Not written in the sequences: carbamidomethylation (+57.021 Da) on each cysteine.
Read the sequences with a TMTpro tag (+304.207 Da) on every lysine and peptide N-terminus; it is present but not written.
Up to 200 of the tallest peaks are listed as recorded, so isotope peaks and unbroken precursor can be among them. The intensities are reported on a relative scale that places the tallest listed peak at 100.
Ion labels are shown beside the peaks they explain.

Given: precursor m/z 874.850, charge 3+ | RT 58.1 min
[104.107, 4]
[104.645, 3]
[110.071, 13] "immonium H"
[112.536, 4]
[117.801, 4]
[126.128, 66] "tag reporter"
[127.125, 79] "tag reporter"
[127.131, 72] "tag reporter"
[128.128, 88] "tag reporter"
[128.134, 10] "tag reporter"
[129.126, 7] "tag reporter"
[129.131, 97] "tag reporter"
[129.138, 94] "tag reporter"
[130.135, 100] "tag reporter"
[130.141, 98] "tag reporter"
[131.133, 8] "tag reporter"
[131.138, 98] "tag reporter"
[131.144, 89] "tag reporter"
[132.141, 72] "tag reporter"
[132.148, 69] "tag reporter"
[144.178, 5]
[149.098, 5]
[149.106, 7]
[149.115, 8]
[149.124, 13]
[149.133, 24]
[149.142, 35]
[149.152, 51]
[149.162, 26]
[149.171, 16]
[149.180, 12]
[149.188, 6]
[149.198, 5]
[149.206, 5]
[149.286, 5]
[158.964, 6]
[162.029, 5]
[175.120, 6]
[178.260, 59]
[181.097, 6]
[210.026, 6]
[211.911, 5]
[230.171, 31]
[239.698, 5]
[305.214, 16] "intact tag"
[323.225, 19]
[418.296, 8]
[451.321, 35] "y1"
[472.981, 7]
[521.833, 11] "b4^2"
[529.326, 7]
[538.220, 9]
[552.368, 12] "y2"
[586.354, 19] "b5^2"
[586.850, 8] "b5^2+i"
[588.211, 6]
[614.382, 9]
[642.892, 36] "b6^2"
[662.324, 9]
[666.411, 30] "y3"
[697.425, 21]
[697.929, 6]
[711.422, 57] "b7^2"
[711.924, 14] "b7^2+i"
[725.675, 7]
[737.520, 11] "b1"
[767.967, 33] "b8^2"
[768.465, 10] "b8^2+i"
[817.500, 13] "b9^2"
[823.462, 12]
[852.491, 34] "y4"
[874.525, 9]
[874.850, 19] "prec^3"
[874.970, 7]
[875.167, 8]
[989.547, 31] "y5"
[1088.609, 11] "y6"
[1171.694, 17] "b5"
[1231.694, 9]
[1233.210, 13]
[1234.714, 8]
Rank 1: KYAAELHLVHWNTK
Match confidence: 99%
Other possibilities: nothing close
PTMs: only the fixed ones; Chemical formula: C104[13C]21H195N25[15N]6O29; Intensity explained: 73%; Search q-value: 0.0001; Order taken from the database: Y2-A4

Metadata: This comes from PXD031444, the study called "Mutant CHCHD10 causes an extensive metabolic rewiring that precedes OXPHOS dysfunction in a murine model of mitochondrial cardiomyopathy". Sample from Mus musculus. Recorded for this sample: material: heart. Cleavage enzyme: trypsin. Run on Orbitrap Fusion Lumos, fragmented with HCD.